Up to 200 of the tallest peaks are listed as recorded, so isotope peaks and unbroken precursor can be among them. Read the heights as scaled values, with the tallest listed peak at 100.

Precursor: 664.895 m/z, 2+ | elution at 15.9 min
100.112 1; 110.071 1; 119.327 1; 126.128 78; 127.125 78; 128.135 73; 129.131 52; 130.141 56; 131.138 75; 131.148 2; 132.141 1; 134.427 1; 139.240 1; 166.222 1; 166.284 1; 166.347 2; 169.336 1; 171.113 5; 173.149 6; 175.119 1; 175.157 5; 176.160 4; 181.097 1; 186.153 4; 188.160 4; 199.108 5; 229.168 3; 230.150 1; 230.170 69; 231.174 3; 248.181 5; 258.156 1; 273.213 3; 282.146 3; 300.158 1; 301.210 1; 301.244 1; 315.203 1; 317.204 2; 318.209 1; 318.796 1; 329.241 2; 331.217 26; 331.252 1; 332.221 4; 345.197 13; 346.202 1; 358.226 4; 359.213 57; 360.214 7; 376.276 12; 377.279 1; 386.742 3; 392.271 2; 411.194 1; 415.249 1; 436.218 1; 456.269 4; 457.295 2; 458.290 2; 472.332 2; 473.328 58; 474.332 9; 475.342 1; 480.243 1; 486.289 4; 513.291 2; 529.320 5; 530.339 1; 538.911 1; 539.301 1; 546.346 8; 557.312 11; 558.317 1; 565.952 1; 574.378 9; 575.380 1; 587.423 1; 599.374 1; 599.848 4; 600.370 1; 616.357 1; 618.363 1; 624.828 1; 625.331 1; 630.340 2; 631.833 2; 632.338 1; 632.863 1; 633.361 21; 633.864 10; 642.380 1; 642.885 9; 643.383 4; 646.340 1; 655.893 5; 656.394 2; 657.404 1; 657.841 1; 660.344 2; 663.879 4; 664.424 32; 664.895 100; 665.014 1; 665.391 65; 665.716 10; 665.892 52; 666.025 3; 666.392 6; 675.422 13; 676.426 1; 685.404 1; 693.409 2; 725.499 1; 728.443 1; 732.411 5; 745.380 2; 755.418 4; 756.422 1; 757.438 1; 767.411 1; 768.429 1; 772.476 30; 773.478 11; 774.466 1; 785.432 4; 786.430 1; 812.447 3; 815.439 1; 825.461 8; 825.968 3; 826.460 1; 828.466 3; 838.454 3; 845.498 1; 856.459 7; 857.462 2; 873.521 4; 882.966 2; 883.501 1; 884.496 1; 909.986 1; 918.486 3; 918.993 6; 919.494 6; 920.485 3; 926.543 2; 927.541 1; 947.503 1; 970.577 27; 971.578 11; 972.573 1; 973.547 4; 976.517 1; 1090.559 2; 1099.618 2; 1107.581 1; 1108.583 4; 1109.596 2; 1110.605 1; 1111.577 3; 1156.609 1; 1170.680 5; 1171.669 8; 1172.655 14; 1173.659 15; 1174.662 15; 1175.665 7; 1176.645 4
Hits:
#1 [TMT6plex]-EPTPTTPK[TMT6plex]	99%
Mods: a TMT 6/10/11-plex tag on the N-terminus and a TMT 6/10/11-plex tag on K8 | Formula: C54[13C]8H103N11[15N]2O18 | Theoretical neutral mass: 1327.7753 Da | Share of listed intensity explained: 74% | Bond coverage: 7 of 7 | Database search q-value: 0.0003 | Source protein: Proteoglycan 4 (PRG4, Q92954) | Neutral mass: 1327.775 Da
Peak labels: 376.276: y1 +K[TMT6plex], 473.328: y2 +P, 574.378: y3 +T, 675.422: y4 +T, 772.476: y5 +P, 386.742: y5++, 873.521: y6 +T, 970.577: y7 +P, 359.213: b1 +[TMT6plex]-E, 456.269: b2 +P, 557.312: b3 +T, 755.418: b5 +PT, 856.459: b6 +T, 539.301: b3-H2O, 838.454: b6-H2O, 331.217: a1, 529.320: a3, 828.466: a6, 655.893: parent-H2O++, 664.895: parent++, 171.113: PT-CO internal, 181.097: PT-H2O internal, 199.108: PT internal, 230.170: whole tag, 126.128: reporter, 127.125: reporter, 128.135: reporter, 129.131: reporter, 130.141: reporter, 131.138: reporter, 131.148: reporter, 132.141: reporter M+1, 231.174: whole tag M+1, 332.221: a1 M+1, 360.214: b1 M+1, 377.279: y1 M+1, 474.332: y2 M+1, 558.317: b3 M+1, 575.380: y3 M+1, 656.394: parent-H2O++ M+1, 665.391: parent++ M+1, 665.892: parent++ M+2, 666.392: parent++ M+3, 676.426: y4 M+1, 756.422: b5 M+1, 773.478: y5 M+1, 857.462: b6 M+1, 971.578: y7 M+1, 972.573: y7 M+2

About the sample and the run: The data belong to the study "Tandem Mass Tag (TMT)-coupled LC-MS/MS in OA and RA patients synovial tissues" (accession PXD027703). Derived from Homo sapiens. Sample conditions: run type: fraction series; material: synovial tissue; mixed groups: rheumatoid arthritis pools and osteoarthritis pools; extract: high pH reversed-phase peptide fraction. Digestion of the proteins employed trypsin. Measured on Q Exactive (HCD).